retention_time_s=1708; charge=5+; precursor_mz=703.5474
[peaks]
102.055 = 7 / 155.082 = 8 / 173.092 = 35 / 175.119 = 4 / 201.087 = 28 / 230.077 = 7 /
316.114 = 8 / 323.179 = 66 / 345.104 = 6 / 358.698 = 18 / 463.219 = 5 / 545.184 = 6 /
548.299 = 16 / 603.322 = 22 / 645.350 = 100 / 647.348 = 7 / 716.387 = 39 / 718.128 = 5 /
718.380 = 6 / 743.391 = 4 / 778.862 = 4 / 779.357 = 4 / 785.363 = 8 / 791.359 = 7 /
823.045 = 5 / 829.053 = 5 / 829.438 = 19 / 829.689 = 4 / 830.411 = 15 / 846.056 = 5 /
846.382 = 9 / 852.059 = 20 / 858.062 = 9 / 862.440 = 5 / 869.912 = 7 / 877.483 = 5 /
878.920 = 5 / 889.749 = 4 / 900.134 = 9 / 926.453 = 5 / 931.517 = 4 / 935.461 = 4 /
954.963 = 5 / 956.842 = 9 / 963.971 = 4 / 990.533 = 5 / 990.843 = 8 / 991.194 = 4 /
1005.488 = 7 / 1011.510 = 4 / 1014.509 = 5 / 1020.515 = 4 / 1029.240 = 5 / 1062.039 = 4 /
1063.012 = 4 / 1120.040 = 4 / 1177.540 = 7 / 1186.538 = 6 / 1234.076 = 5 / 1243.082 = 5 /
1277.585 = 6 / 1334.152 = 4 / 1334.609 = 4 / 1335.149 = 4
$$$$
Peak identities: 175.119 = y1, 548.299 = y5, 645.350 = y6, 323.179 = y6^2, 716.387 = y7, 358.698 = y7^2, 862.440 = y24^3, 900.134 = y25^3, 956.842 = y27^3, 201.087 = b2, 316.114 = b3, 545.184 = b5, 1186.538 = b22^2, 791.359 = b22^3, 1243.082 = b23^2, 829.053 = b23^3, 858.062 = b24^3, 1177.540 = b22-H2O^2, 1234.076 = b23-H2O^2, 1277.585 = b24-H2O^2, 1334.609 = b25-NH3^2, 173.092 = a2, 155.082 = internal PG, 230.077 = internal DN, 345.104 = internal DND, 102.055 = Imm-E
Suggested sequence: AEDNDTGILSTHLHSEGQHAEELSLIAPGMGKR
How sure: 90%
Chemical formula: C147H237N45O53S
Calculated mass: 3512.6954 Da
Mass error: +1.5 ppm
Bonds covered: 13 of 32
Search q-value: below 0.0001
Source protein: Beta-ketoacyl-[acyl-carrier-protein] synthase III (fabH, F0R9Z7)
Protein's organism: Cellulophaga lytica
Order taken from the database: A1-E2, N4-D5, G7-I8, S10-E22, G29-K32

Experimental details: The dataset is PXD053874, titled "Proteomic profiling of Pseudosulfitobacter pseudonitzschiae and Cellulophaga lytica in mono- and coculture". Species listed for the study: Cellulophaga lytica and Pseudosulfitobacter pseudonitzschiae. Enzyme used for proteolysis: trypsin. Mass spectrometer Orbitrap Exploris 480, fragmentation HCD.